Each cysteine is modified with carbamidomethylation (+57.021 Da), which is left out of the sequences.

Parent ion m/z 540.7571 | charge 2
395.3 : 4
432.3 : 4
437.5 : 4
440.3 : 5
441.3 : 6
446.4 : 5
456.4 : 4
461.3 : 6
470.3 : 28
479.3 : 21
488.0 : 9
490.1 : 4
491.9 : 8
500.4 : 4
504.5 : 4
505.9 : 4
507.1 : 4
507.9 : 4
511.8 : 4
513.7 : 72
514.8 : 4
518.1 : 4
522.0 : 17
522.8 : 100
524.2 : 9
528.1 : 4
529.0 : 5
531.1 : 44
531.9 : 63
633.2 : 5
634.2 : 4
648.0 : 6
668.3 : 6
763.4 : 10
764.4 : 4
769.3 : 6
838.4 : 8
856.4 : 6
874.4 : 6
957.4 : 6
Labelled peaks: {"y4": 395.3, "y5": 524.2, "y8": 838.4, "b8": 874.4, "b6-H2O": 668.3, "b7-H2O": 769.3, "b8-H2O": 856.4, "b9-H2O": 957.4, "b9-H2O 2+": 479.3, "precursor-H2O 2+": 531.9}
Potential peptides:
  ELKADETSTS - 0.99
Mods: none
Chemical formula: C43H73N11O21
Theoretical neutral mass: 1079.4982 Da
Precursor error: +1.3 ppm
Explained intensity: 26%
Bond coverage: 4 of 9
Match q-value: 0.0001
Measured neutral mass: 1079.500 Da
Residues whose order the peaks leave open: E1-L2, K3-D5, T7-S8, T9-S10

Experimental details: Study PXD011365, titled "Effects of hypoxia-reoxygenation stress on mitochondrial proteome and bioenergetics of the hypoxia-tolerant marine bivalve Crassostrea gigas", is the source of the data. organism=Magallana gigas. Conditions of this sample: material: gill mitochondria; extract: phosphoprotein-enriched mitochondrial proteins. Digested with trypsin. Fragments were measured at unit resolution, so match them within 0.5 m/z.